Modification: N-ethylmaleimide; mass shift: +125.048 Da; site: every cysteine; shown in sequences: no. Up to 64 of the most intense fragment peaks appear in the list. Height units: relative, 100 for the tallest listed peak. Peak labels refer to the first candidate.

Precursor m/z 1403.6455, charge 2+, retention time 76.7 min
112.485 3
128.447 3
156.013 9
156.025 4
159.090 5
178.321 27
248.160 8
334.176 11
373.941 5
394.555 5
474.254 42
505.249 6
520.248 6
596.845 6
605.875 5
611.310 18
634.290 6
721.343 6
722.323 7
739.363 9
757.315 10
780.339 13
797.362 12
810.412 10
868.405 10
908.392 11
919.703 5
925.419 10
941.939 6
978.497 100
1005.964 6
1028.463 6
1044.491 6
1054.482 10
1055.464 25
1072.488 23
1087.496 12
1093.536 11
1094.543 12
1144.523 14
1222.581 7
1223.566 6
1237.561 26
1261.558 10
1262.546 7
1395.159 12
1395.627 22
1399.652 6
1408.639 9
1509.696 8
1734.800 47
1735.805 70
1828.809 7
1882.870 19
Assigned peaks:
248.160,y2
474.254,y4
611.310,y5
739.363,y6
810.412,y7
978.497,y9
1093.536,y10
1222.581,y11
1408.639,y12
1509.696,y13
1734.800,y15
334.176,b3
520.248,b4
634.290,b5
797.362,b6
925.419,b8
1072.488,b9
1828.809,b15
780.339,b6-17
908.392,b8-17
1054.482,b9-18
1055.464,b9-17
1044.491,a9
1395.159,precursor-17^2+
505.249,int. PAAQH
757.315,int. PQTWED
159.090,Imm-W
1094.543,y10 isotope
1735.805,y15 isotope
Rank 1: GYIWNYGAFPQTWEDPAAQHPETK
Confidence in the match: 0.99
Formula: C131H176N32O38
Monoisotopic mass: 2805.2823 Da
Explained intensity: 69%
Bond coverage: 16 of 23
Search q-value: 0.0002
Precursor neutral mass: 2805.276 Da
Stretches of unproven order: G1-I3, G7-A8, P10-Q11, P16-A17, P21-E22, T23-K24

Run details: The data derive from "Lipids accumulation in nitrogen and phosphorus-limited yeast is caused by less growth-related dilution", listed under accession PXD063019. Organisms in this study: Yarrowia lipolytica and Rhodotorula toruloides. Experimental condition: strain: IFO0880; material: cells; method: label-free data-dependent acquisition, Orbitrap Fusion Lumos. Proteolysis was carried out with trypsin. The technique used to fragment the peptides was HCD.